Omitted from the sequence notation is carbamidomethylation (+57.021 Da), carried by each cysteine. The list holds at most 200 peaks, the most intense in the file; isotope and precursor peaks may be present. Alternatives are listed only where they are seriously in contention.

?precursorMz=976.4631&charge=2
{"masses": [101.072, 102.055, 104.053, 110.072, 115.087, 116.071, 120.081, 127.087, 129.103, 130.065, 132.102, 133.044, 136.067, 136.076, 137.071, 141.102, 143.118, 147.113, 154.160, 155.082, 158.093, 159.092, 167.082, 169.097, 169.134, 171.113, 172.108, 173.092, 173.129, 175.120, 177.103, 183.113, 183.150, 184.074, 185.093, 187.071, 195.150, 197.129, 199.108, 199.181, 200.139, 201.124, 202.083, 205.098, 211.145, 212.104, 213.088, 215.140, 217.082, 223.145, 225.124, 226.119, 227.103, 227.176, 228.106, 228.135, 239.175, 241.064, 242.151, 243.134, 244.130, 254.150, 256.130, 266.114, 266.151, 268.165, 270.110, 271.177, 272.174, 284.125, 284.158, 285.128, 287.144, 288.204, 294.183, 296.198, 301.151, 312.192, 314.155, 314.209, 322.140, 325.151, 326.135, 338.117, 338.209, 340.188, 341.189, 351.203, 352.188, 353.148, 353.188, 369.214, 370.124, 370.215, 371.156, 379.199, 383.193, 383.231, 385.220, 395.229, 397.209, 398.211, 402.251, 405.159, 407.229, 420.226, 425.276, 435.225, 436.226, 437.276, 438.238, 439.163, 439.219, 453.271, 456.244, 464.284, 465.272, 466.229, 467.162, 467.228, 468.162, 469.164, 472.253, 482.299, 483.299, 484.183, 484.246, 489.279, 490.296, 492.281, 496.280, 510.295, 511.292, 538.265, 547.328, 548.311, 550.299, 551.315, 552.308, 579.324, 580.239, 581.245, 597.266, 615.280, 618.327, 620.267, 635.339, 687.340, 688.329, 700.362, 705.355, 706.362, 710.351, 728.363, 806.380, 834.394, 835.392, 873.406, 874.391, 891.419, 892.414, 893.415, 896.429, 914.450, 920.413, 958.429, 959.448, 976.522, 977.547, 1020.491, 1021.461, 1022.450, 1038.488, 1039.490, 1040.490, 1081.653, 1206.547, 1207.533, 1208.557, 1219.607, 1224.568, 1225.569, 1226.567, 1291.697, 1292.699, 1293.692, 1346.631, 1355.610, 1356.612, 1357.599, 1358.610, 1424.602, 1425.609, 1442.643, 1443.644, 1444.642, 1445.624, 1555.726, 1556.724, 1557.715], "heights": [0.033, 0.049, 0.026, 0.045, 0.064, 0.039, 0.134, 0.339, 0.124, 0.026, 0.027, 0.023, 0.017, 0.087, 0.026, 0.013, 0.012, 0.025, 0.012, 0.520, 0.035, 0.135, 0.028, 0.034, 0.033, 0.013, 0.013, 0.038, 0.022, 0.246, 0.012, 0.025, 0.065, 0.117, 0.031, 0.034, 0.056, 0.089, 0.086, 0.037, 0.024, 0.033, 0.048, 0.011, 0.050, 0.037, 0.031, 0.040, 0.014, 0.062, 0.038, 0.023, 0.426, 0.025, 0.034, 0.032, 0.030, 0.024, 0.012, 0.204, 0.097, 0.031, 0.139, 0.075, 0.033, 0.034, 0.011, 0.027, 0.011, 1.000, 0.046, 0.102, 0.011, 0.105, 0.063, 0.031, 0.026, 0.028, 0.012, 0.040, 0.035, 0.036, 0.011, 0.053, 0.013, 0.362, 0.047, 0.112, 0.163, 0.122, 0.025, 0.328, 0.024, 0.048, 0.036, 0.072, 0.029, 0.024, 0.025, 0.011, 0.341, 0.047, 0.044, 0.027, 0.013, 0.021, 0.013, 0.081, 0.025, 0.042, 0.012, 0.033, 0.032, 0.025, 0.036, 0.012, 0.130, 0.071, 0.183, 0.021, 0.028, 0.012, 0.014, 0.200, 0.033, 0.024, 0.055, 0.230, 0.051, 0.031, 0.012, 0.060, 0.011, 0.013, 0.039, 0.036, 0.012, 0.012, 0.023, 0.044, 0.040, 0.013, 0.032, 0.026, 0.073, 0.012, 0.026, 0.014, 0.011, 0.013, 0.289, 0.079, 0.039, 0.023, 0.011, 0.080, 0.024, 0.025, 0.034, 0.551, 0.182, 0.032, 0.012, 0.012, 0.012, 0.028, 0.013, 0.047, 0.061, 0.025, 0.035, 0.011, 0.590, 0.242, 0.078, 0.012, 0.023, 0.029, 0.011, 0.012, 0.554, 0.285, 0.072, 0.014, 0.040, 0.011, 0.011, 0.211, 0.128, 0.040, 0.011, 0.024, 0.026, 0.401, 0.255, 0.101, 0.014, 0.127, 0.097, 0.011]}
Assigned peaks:
284.125,b3
1038.488,y9
1224.568,y10
891.419,y8
155.082,b2
227.103,int PE
1442.643,y12
340.188,int PEL
397.209,b4
127.087,a2
369.214,a4
705.355,y6
1225.569,y10 isotope
1443.644,y12 isotope
175.120,y1
1039.490,y9 isotope
489.279,y4
1355.610,y11
243.134,int EL
482.299,a5
256.130,a3
159.092,imm W
120.081,imm F
1356.612,y11 isotope
1555.726,y13
184.074,int SN-18
288.204,y2
285.128,b3 isotope
1444.642,y12 2nd isotope
1556.724,y13 isotope
199.108,int PE-28
834.394,y7
706.362,y6 isotope
1040.490,y9 2nd isotope
266.114,b3-18
618.327,y5
379.199,b4-18
1226.567,y10 2nd isotope
510.295,b5
102.055,imm E
202.083,int SN
370.215,a4 isotope
398.211,b4 isotope
341.189,int PEL isotope
402.251,y3
215.140,int EL-28
314.209,int LLS
710.351,b7-18
225.124,int EL-18
199.181,int LL-28
158.093,y1-17
1021.461,y9-17
228.106,int PE isotope
187.071,int GE
874.391,y8-17
201.124,int LS
483.299,a5 isotope
228.135,int NI
296.198,int LLS-18
492.281,b5-18
1207.533,y10-17
271.177,y2-17
405.159,int SMW
104.053,imm M
1425.609,y12-17
137.071,b2-18
873.406,y8-18
183.113,int LS-18
385.220,y3-17
227.176,int LL
453.271,int PELL
200.139,int NI-28
835.392,y7 isotope
1206.547,y10-18
728.363,b7
173.129,int LS-28
217.082,int ES
472.253,y4-17
687.340,y6-18
914.450,b8
896.429,b8-18
177.103,int FG-28
1557.715,y13 2nd isotope
205.098,int FG
688.329,y6-17
Match: GPELLSMWFGESESNIR [0.99]
PTMs: none
Formula: C86H130N22O28S
Calculated mass: 1950.9146 Da
Intensity explained: 72%
Cleavages seen: 15 of 16
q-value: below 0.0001

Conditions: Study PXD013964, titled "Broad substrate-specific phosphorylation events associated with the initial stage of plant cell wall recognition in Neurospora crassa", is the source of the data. Organism of origin: Neurospora crassa. Conditions of this sample: strain: FGSC 2489; genotype: wild type; medium: Vogel's salts, pre-grown on 2% sucrose; treatment: D-xylose; dose: 2 mM; time: 2 minute. Protease for the digest: trypsin. Measurements were performed with Q Exactive as the instrument.